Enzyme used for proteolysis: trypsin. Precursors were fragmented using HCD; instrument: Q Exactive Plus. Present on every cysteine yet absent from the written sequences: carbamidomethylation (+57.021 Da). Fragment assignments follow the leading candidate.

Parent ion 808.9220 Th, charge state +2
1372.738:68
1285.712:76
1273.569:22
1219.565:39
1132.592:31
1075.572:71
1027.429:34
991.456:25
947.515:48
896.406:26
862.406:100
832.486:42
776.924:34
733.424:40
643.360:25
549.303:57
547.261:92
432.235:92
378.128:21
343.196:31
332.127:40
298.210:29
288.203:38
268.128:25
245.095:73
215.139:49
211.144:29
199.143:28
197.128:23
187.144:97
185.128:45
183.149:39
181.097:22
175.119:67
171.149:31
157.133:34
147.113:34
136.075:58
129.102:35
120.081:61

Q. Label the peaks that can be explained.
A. y1+ (175.119), b2-CH4SO+ (181.097), b2+ (245.095), b3-CH4SO+ (268.128), b3+ (332.127), y12++ (643.360), y7+ (733.424), parent-CH4SO++ (776.924), y8+ (832.486), y9+ (947.515), y10+ (1075.572), y12+ (1285.712), y13+ (1372.738)

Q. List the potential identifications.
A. PM[Oxidation]SPLQDVSTIIGSR
Match probability: 0.99

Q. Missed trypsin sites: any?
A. No missed cleavages.